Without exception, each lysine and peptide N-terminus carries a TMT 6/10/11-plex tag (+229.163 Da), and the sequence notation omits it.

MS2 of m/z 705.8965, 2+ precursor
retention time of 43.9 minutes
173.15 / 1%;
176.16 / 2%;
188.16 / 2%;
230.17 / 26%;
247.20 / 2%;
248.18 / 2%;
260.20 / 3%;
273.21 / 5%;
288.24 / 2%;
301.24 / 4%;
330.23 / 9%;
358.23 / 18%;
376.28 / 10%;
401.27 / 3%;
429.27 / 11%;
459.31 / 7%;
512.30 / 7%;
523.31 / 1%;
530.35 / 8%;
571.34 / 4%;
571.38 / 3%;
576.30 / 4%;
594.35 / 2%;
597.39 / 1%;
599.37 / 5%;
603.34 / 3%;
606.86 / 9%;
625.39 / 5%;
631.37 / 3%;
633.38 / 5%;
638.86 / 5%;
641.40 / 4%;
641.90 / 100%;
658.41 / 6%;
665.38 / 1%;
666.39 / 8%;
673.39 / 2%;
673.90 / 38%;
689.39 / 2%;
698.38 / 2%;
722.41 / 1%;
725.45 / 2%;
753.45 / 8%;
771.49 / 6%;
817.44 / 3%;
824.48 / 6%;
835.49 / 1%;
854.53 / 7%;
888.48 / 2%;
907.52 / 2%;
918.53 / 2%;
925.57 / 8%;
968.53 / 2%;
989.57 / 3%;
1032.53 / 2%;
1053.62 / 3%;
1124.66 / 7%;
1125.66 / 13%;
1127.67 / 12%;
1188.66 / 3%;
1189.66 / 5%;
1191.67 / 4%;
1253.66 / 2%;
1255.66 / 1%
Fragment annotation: y1 376.28, y2 523.31, y3 594.35, y4 722.41, y5 835.49, b1 358.23, b2 429.27, b3 576.30, b4 689.39, b5 817.44, b6 888.48, y2-CH4SO 459.31, y3-CH4SO 530.35, y4-CH4SO 658.41, y5-CH4SO 771.49, y6-CH4SO 918.53, y7-CH4SO 989.57, b3-CH4SO 512.30, b4-CH4SO 625.39, b5-CH4SO 753.45, b6-CH4SO 824.48, a1 330.23, a2 401.27, precursor-CH4SO++ 673.90, tag ion 230.17
Best hit: QAM(+15.99)LQAM(+15.99)K (confidence 99%)
Modifications: oxidation on M3 and oxidation on M7
Precursor error: +0.6 ppm
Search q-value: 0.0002
Measured neutral mass: 1409.778 Da

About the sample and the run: organism=Drosophila melanogaster. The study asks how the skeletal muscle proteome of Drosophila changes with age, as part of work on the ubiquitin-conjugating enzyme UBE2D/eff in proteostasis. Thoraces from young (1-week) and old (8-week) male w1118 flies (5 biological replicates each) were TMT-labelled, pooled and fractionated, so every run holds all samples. Recorded for this sample: run type: fraction series; strain: w1118; material: thorax (skeletal muscle), male; mixed conditions: age 1 week and 8 weeks; fraction: 9. Digestion of the proteins employed trypsin. Measured on Orbitrap Fusion (HCD).